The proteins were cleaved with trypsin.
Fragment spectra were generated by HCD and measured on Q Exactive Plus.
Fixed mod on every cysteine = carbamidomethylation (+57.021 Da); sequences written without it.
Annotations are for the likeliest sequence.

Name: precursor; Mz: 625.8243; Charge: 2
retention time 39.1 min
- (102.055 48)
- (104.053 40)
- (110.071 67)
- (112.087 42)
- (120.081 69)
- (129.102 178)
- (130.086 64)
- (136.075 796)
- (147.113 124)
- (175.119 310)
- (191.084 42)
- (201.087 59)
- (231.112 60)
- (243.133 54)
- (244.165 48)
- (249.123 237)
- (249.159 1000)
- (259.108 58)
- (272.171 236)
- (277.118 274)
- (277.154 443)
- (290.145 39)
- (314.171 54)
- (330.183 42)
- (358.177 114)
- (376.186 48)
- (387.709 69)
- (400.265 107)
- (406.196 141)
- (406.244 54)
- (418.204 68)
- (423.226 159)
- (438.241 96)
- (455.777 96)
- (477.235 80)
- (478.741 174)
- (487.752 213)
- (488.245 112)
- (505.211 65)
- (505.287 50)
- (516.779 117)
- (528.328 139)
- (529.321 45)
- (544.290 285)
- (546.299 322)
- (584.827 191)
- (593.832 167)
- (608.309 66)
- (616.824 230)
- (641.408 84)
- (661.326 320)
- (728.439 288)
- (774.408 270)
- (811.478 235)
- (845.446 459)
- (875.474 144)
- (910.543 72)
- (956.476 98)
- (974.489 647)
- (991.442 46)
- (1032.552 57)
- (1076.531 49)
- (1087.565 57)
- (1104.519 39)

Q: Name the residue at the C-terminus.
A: R (arginine).

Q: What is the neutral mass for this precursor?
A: The calculation (m/z − 1.00728) × 2 returns 1249.634 Da.

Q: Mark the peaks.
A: 175.12 y(1)+, 290.15 y(2)+, 418.20 y(3)+, 546.30 y(4)+, 661.33 y(5)+, 774.41 y(6)+, 387.71 y(6)++, 845.45 y(7)+, 423.23 y(7)++, 974.49 y(8)+, 487.75 y(8)++, 1087.57 y(9)+, 544.29 y(9)++, 277.15 b(2)+, 406.20 b(3)+, 477.24 b(4)+, 1076.53 b(9)+, 956.48 y(8)-H2O+, 478.74 y(8)-H2O++, 249.16 a(2)+, 201.09 internal EA, 243.13 internal LE, 314.17 internal LEA, 102.06 immonium E, 112.09 immonium R-NH3, 136.08 immonium Y

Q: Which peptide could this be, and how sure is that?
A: YLEALDKQDR - 0.99

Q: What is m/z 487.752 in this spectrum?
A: You are looking at y(8)++ at m/z 487.752, which corresponds to the last 8 residues (EALDKQDR), charge 2+.